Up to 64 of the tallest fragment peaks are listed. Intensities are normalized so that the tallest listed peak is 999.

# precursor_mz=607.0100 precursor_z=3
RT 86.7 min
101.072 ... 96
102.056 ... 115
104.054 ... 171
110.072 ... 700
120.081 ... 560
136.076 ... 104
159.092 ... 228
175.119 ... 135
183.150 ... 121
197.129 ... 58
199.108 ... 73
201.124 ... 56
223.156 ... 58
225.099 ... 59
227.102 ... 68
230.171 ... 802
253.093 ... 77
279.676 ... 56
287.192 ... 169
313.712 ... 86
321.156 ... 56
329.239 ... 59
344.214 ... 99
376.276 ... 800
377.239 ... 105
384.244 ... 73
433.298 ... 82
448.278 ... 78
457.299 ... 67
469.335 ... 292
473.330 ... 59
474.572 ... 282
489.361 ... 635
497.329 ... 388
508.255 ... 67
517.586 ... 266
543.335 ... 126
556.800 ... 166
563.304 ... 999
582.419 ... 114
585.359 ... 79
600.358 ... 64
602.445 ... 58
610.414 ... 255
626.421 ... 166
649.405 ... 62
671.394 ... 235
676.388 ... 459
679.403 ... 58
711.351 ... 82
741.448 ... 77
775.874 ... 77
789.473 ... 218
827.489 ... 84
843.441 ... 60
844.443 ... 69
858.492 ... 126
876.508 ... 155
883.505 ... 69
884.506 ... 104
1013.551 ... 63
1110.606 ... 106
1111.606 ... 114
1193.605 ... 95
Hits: {"(tmt)-FADILSMADHLK(tmt)": "90%"}
Modified residues: a TMT 6/10/11-plex tag on the N-terminus and a TMT 6/10/11-plex tag on K12
Elemental formula: C77[13C]8H137N17[15N]2O22S
Calculated mass: 1818.0115 Da
Error: -1.8 ppm
Bonds covered: 10 of 11
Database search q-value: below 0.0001
Protein: F-box only protein 30 (Fbxo30, Q8BJL1)
Position in protein: 695-706
Annotated peaks: 563.30: b3+, 230.17: tag ion, 376.28: y1+, 110.07: imm H, 489.36: y2+, 120.08: imm F, 676.39: b4+, 789.47: b5+, 104.05: imm M, 626.42: y3+, 876.51: b6+, 858.49: b6-H2O+, 377.24: b1+, 1193.61: b9+, 313.71: y3++, 448.28: b2+, 741.45: y4+, 253.09: internal-DH, 225.10: internal-DH-CO, 201.12: internal-LS
Further peaks fit a co-eluting peptide: (tmt)-GPILPPESFVVLYR (3+), giving 175.12: y1+, 384.24: b2+, 497.33: b3+, 610.41: b4+, 649.41: y5+, 883.51: y7+

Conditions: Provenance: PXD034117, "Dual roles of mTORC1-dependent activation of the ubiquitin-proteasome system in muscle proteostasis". Taxon: Mus musculus. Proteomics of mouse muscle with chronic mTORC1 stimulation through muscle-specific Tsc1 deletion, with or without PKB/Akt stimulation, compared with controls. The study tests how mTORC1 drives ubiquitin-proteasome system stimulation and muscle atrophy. Recorded for this sample: material: skeletal muscle. Protein cleavage by trypsin. The mass spectrometer used for acquisition was Q Exactive HF.